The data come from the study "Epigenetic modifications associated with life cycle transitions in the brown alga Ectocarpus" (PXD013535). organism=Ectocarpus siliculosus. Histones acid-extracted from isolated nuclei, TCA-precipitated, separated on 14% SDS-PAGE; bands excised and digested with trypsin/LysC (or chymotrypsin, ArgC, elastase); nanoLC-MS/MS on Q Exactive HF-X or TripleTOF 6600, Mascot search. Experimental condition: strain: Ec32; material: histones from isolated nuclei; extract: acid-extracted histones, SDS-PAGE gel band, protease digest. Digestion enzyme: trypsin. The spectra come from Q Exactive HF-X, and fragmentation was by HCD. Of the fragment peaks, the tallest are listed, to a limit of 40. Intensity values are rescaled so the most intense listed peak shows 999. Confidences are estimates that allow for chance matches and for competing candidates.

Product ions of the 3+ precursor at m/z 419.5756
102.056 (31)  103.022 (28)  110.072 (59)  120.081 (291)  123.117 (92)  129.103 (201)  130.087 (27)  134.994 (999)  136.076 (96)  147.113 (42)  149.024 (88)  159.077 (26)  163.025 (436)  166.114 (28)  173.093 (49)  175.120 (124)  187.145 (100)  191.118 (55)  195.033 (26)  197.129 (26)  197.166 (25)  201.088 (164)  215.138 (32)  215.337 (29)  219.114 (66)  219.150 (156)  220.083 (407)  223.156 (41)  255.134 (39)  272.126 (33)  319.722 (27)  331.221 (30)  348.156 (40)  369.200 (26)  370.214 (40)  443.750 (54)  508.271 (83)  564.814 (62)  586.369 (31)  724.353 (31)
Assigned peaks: y1 +R 175.120; y2 +R 331.221; y2++ 166.114; y6++ 370.214; y7++ +F 443.750; y8++ +E 508.271; y9++ +I 564.814; immonium E 102.056; immonium F 120.081
Putative peptide: KIEFPVPDRR (prob. 99%)
Modified residues: none | Elemental formula: C57H93N17O15 | Monoisotopic mass: 1255.7037 Da | Precursor mass error: +1.0 ppm | Matched intensity: 18% | Backbone bonds with an ion: 6 of 9 | Protein match: AAA+ ATPase domain-containing protein (Esi_0079_0040, D7G6R8) | Taxon: Ectocarpus siliculosus